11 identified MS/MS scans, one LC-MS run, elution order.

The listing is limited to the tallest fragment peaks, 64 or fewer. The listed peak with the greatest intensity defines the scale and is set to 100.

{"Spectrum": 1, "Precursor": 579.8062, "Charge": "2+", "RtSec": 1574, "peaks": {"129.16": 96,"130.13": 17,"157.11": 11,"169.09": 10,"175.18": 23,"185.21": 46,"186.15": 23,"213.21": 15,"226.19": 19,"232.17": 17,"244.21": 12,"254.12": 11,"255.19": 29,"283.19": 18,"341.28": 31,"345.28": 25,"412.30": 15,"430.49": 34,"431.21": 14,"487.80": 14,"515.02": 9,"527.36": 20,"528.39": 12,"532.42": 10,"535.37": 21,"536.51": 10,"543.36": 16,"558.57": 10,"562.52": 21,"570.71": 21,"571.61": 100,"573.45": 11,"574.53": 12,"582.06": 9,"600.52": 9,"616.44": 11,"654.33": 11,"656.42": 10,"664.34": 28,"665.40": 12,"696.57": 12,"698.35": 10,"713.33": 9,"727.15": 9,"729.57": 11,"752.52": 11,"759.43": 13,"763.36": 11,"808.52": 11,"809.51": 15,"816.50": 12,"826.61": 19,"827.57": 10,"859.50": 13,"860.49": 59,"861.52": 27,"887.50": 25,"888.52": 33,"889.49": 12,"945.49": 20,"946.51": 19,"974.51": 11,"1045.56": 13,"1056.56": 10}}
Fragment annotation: 157.11 [y1-H2O], 175.18 [y1], 254.12 [b2-NH3 or y2-H2O], 255.19 [y2-NH3], 412.30 [y4-H2O], 430.49 [y4], 543.36 [y5], 570.71 [p-H2O²⁺], 616.44 [b5], 656.42 [y6], 729.57 [b6], 759.43 [y7], 816.50 [b7], 887.50 [b8], 888.52 [y8], 889.49 [y8 13C]
Peptide call: NRECLLSAPR
Assignment confidence: probable, 90%
Competing matches: none

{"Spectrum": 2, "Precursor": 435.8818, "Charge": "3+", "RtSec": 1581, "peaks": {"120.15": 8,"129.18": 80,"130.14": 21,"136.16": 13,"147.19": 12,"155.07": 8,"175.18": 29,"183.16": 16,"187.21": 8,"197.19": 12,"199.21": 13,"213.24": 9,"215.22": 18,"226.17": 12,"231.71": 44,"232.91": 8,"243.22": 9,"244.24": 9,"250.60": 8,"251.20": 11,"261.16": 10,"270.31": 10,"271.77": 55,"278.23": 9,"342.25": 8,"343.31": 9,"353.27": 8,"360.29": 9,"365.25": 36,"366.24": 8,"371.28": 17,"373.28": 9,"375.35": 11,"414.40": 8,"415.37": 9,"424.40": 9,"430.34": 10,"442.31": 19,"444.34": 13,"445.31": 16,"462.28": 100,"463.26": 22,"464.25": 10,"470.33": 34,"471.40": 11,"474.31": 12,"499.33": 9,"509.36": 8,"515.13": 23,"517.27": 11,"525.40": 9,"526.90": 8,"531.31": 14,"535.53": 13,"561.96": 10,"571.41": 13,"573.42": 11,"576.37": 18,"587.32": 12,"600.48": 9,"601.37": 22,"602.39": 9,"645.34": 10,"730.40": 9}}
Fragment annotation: 175.18 [y1], 231.71 [y4²⁺], 261.16 [y2-NH3], 278.23 [y2], 343.31 [a3], 353.27 [b3-H2O or y6²⁺], 365.25 [y3], 366.24 [y3 13C], 371.28 [b3], 462.28 [y4], 463.26 [y4 13C], 470.33 [b4], 576.37 [y5], 601.37 [b5], 602.39 [b5 13C], 730.40 [b6]
Peptide call: KIEVMENPSCR
Assignment confidence: probable, 90%
Competing matches: none

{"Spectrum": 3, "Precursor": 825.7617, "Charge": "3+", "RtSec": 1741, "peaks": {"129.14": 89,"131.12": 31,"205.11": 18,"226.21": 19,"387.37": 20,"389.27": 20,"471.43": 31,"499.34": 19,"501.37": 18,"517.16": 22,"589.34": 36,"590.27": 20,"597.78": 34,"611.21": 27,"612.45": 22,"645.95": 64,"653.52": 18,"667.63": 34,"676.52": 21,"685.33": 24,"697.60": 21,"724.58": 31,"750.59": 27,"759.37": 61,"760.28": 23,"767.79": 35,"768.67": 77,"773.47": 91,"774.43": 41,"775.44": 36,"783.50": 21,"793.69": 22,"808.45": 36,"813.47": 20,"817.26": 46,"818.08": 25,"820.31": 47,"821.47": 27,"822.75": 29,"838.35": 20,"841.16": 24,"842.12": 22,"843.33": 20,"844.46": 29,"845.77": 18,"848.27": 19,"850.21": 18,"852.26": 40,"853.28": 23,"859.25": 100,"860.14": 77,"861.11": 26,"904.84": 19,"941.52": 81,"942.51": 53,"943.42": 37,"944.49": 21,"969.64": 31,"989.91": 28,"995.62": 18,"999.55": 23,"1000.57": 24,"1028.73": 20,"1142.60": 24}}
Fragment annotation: 129.14 [y1-H2O], 131.12 [y3²⁺], 387.37 [y9²⁺], 471.43 [y11²⁺ or a4], 499.34 [b4], 589.34 [y7], 653.52 [b6], 667.63 [b13²⁺], 676.52 [y8], 724.58 [b15²⁺], 750.59 [b7], 767.79 [b16²⁺], 773.47 [y9], 774.43 [y9 13C], 783.50 [y26³⁺], 844.46 [y10], 852.26 [b18²⁺], 941.52 [y11], 942.51 [y11 13C], 1142.60 [y14]
Peptide call: KLKEPGPPLASSQGGSPAPSPAGCGGK
Assignment confidence: probable, 90%
Competing matches: none

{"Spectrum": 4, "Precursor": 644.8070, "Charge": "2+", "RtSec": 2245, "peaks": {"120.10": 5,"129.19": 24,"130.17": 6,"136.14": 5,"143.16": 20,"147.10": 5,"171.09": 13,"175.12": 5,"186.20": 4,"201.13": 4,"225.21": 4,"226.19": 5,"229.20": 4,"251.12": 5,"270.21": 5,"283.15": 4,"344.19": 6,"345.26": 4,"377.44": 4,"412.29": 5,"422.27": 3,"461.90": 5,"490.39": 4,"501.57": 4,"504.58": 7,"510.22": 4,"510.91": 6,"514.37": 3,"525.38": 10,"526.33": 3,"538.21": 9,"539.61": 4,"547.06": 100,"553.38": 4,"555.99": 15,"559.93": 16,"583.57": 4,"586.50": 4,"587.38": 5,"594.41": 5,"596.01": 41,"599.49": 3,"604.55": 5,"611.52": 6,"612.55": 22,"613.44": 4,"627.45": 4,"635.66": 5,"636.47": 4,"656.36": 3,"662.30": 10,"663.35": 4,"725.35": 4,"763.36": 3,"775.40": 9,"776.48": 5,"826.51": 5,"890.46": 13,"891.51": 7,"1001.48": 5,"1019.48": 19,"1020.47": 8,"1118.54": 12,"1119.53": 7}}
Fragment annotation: 129.19 [y1-H2O], 143.16 [a2], 147.10 [y1], 171.09 [b2], 270.21 [b3], 422.27 [y4], 510.22 [y9²⁺], 514.37 [b5], 525.38 [y5], 526.33 [y5 13C], 559.93 [y10²⁺], 627.45 [b6], 662.30 [y6], 663.35 [y6 13C], 775.40 [y7], 776.48 [y7 13C], 890.46 [y8], 891.51 [y8 13C], 1001.48 [y9-H2O], 1019.48 [y9], 1020.47 [y9 13C], 1118.54 [y10], 1119.53 [y10 13C]
Peptide call: GIVEDIHCGSMK
Assignment confidence: probable, 90%
Competing matches: none

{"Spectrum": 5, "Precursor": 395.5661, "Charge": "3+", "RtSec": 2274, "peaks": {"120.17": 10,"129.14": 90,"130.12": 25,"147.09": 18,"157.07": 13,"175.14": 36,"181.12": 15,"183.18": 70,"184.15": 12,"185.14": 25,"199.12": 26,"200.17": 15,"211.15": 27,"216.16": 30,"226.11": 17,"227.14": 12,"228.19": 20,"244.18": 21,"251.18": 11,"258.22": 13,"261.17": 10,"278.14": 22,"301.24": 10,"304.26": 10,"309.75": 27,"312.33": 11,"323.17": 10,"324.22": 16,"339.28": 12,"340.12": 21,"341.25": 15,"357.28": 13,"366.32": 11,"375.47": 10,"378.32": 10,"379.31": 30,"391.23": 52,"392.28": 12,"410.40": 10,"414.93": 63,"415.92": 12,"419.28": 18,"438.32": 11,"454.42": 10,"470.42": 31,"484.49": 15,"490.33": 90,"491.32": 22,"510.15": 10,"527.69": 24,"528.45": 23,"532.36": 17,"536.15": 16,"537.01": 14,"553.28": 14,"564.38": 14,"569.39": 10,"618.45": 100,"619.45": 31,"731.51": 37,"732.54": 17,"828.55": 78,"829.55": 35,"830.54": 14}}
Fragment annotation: 175.14 [y1], 211.15 [b2-NH3], 228.19 [b2], 261.17 [y2-NH3], 278.14 [y2], 309.75 [y5²⁺], 339.28 [b6-H2O²⁺ or b3-H2O], 357.28 [b3], 366.32 [y6²⁺], 391.23 [y3], 392.28 [y3 13C], 414.93 [y7²⁺], 454.42 [b8²⁺], 490.33 [y4], 491.32 [y4 13C], 618.45 [y5], 619.45 [y5 13C], 731.51 [y6], 732.54 [y6 13C], 828.55 [y7], 829.55 [y7 13C]
Peptide call: LNEPIKVLCR
Assignment confidence: probable, 90%
Competing matches: none

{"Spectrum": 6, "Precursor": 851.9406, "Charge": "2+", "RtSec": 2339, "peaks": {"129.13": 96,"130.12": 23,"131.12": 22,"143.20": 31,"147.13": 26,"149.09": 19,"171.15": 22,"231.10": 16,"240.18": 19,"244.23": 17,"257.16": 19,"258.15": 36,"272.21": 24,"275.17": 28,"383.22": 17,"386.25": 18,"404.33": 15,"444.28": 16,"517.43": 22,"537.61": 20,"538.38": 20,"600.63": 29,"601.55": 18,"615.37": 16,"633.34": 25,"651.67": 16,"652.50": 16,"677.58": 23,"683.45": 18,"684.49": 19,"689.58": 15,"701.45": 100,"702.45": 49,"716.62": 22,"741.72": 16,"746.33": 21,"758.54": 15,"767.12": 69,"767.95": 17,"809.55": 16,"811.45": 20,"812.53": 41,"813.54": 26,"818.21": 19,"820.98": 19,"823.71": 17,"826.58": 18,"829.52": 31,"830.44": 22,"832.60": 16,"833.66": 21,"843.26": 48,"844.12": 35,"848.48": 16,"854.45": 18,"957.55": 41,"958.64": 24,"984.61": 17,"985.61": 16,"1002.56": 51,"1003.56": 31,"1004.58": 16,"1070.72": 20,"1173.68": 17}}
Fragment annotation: 129.13 [y1-H2O], 143.20 [a2], 147.13 [y1], 171.15 [b2], 244.23 [a3], 258.15 [y2-NH3], 272.21 [b3], 275.17 [y2], 383.22 [b4-H2O], 386.25 [y3-H2O], 404.33 [y3], 517.43 [y4], 615.37 [b6-H2O], 633.34 [b6], 683.45 [y6-H2O], 701.45 [y6], 702.45 [y6 13C], 716.62 [y12²⁺], 746.33 [b7], 767.12 [y13²⁺], 811.45 [y7-H2O], 823.71 [y14²⁺], 829.52 [y7], 843.26 [p-H2O²⁺], 957.55 [y8], 958.64 [y8 13C], 984.61 [b9-H2O], 1002.56 [b9], 1003.56 [b9 13C], 1070.72 [y9], 1173.68 [y10]
Peptide call: GITEECLKQPSLEQK
Assignment confidence: probable, 90%
Competing matches: none

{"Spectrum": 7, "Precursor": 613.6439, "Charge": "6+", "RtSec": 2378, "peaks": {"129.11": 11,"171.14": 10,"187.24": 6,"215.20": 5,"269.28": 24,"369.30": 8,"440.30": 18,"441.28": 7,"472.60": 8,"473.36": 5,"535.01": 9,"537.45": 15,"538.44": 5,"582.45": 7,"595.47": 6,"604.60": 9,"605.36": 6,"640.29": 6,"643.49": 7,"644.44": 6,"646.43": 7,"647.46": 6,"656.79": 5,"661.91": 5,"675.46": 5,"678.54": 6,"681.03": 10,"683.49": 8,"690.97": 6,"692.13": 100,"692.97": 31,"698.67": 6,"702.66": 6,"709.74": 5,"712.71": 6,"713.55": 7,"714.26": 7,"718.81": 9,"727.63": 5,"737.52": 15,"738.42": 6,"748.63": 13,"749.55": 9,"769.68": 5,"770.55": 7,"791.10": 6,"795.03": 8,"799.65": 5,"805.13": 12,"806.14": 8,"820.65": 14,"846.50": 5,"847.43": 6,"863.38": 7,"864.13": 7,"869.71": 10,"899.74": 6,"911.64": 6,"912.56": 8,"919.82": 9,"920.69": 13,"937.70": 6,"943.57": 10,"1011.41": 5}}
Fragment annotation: 171.14 [b2], 269.28 [y5²⁺], 369.30 [y7²⁺], 440.30 [y4], 441.28 [y4 13C], 537.45 [y5], 538.44 [y5 13C], 640.29 [y6], 692.13 [y13²⁺], 737.52 [y7], 738.42 [y7 13C], 748.63 [y14²⁺], 805.13 [y15²⁺], 869.71 [y16²⁺], 919.82 [b17²⁺ or y17²⁺]
Peptide call: IGGGDTTEHIQTHFESKTELLPSRPHAPCPPAPR
Assignment confidence: probable, 90%
Competing matches: none

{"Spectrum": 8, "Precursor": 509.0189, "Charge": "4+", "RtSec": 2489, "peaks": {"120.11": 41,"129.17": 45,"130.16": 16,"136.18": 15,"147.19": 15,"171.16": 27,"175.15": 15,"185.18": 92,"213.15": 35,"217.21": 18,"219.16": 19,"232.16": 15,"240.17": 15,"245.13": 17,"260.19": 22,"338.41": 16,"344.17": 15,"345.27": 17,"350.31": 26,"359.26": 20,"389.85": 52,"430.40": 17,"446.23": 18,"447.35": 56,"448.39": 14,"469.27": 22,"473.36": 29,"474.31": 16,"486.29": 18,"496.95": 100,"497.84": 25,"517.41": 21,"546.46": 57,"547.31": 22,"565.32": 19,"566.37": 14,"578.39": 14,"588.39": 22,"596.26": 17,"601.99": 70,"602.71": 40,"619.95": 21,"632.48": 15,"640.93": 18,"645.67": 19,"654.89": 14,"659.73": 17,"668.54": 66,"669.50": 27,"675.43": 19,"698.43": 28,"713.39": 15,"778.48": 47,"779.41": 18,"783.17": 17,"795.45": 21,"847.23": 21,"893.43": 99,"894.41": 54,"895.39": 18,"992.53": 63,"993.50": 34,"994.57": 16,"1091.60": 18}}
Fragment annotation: 120.11 [Imm-F], 175.15 [y1], 185.18 [a2], 213.15 [b2], 232.16 [y2], 338.41 [y6²⁺], 345.27 [y3], 389.85 [y7²⁺], 446.23 [y12³⁺], 447.35 [y8²⁺], 469.27 [b4], 473.36 [y4], 496.95 [y9²⁺], 546.46 [y10²⁺], 565.32 [y15³⁺ or b5-H2O], 588.39 [y5], 668.54 [y12²⁺], 675.43 [y6], 698.43 [b6], 778.48 [y7], 779.41 [y7 13C], 783.17 [y14²⁺], 795.45 [b7], 847.23 [y15²⁺], 893.43 [y8], 894.41 [y8 13C], 992.53 [y9], 993.50 [y9 13C], 1091.60 [y10]
Peptide call: IVQKNDPFVVDCSDKLGR
Assignment confidence: probable, 90%
Competing matches: none

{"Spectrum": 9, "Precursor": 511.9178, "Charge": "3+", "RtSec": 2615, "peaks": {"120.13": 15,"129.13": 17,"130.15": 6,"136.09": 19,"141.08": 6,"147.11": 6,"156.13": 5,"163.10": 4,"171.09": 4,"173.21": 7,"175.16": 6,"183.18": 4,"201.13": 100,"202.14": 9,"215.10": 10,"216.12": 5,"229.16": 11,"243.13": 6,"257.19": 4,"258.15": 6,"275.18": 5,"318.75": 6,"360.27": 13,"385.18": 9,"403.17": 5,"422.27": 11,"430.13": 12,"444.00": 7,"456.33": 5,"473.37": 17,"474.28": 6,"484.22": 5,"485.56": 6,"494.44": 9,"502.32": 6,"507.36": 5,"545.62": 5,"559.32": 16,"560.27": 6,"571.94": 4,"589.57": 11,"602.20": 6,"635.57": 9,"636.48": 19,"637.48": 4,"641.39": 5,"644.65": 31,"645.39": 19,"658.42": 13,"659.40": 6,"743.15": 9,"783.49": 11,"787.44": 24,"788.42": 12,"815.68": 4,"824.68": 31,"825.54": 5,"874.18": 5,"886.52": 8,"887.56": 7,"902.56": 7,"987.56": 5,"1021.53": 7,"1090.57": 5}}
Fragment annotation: 120.13 [Imm-F], 129.13 [y1-H2O], 147.11 [y1], 201.13 [a2], 229.16 [b2], 258.15 [y2-NH3], 275.18 [y2], 422.27 [y3], 444.00 [y7²⁺], 494.44 [y8²⁺], 559.32 [y4], 560.27 [y4 13C], 589.57 [y10²⁺], 641.39 [y5-NH3], 658.42 [y5], 659.40 [y5 13C], 787.44 [y6], 788.42 [y6 13C], 886.52 [y7], 987.56 [y8], 1090.57 [y9]
Peptide call: DIQSCTVEVHFQK
Assignment confidence: probable, 90%
Competing matches: none

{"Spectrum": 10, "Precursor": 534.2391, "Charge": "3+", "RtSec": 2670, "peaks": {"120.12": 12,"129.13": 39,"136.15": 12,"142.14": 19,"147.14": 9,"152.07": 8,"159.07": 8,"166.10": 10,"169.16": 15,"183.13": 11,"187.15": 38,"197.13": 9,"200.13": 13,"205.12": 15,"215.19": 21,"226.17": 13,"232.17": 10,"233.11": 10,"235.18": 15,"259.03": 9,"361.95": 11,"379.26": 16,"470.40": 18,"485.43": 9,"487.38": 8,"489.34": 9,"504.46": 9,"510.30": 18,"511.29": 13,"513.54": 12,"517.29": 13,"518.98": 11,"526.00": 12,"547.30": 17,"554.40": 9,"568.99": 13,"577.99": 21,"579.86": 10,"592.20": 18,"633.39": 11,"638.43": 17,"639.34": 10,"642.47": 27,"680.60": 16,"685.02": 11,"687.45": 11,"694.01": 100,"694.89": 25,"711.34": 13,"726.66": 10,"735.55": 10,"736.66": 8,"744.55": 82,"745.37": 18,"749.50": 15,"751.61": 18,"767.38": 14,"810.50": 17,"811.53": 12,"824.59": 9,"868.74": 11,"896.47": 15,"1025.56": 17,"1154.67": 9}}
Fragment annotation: 120.12 [Imm-F], 187.15 [a2], 197.13 [b2-H2O], 215.19 [b2], 232.17 [y2], 379.26 [y3], 510.30 [y4], 513.54 [y8²⁺], 577.99 [y9²⁺], 638.43 [y5], 642.47 [y10²⁺], 694.01 [y11²⁺], 744.55 [y12²⁺], 767.38 [y6], 896.47 [y7], 1025.56 [y8], 1154.67 [y9]
Peptide call: LTCEEEEEKMFGR
Assignment confidence: probable, 90%
Competing matches: none

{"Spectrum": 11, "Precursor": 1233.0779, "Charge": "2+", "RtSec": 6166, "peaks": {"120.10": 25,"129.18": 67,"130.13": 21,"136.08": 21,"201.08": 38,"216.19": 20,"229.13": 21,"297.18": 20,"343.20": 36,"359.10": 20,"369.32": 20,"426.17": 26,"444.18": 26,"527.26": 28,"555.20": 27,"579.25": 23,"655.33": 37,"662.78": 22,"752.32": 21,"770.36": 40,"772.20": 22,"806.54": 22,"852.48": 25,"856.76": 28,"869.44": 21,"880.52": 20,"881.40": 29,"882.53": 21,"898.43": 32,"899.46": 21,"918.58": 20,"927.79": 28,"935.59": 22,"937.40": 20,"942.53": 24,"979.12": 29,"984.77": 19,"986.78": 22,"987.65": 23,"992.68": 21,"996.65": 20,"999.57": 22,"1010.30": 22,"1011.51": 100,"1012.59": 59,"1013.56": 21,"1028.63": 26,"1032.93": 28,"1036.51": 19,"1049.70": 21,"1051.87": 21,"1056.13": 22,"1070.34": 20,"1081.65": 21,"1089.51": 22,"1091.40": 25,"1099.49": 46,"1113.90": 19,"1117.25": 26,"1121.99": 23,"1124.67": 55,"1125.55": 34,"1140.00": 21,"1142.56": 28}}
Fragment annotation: 120.10 [Imm-F], 129.18 [y1-H2O], 201.08 [a2], 229.13 [b2], 343.20 [b3], 426.17 [b4-H2O], 444.18 [b4], 555.20 [b5-H2O], 655.33 [y5], 752.32 [y6-H2O], 770.36 [y6], 869.44 [b8-NH3], 881.40 [y7-NH3], 882.53 [y7-NH3 13C], 898.43 [y7], 899.46 [y7 13C], 1011.51 [y8], 1012.59 [y8 13C], 1099.49 [b10], 1124.67 [y9], 1125.55 [y9 13C]
Peptide call: DINTEQGQNVLEILQDCFEEK
Assignment confidence: probable, 90%
Competing matches: none

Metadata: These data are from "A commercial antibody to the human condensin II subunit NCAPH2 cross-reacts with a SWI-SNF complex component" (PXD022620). Derived from Homo sapiens. Sample conditions: extract: on-bead tryptic digest of immunoprecipitate; method: Orbitrap Fusion. Digested with trypsin. The peptide ions were fragmented by HCD. Fragment tolerance: 0.5 m/z.